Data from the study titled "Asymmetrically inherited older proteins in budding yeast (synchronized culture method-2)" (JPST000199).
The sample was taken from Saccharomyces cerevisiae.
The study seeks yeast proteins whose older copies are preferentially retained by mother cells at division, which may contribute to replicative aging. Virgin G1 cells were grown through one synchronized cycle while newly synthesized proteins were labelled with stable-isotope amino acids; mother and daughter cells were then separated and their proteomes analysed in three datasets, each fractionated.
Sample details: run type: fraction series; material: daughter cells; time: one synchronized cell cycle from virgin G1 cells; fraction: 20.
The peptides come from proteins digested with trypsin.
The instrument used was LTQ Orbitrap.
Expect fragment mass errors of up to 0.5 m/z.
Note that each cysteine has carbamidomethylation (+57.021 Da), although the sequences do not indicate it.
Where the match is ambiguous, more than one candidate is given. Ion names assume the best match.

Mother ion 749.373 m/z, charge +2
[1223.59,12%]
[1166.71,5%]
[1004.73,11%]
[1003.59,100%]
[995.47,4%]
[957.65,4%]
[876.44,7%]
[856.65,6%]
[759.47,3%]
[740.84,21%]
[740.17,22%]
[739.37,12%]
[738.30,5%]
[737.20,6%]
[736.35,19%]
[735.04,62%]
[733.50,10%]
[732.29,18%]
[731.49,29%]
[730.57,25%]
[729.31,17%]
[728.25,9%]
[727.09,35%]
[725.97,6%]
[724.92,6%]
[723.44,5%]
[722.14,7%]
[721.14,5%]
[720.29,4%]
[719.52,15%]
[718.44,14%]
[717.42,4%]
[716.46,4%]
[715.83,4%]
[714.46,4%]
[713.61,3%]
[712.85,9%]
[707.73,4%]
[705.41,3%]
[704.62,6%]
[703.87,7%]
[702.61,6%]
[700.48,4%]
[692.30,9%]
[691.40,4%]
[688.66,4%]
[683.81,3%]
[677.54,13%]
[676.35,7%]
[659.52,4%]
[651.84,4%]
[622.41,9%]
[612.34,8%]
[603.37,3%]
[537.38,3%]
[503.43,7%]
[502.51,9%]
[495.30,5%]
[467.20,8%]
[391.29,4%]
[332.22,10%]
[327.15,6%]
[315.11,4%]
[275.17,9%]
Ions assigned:
- 622.41: y5
- 759.47: y6
- 1003.59: y8
- 502.51: y8++
- 1166.71: y9
- 1223.59: y10
- 612.34: y10++
- 692.30: y11++
- 275.17: b2
- 332.22: b3
- 495.30: b4
- 739.37: b6
- 876.44: b7
- 315.11: b3-NH3
- 467.20: a4
- 740.17: precursor-H2O++
- 1004.73: y8 M+1
Plausible peptides:
1. NCGYPFHLQISR(+6.02) [confident, 99%]
Modifications: a heavy SILAC label on R12; Chemical formula: C60[13C]6H98N20O18S; Theoretical neutral mass: 1496.7290 Da; Explained intensity: 35%; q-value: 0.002; Protein's organism: Saccharomyces cerevisiae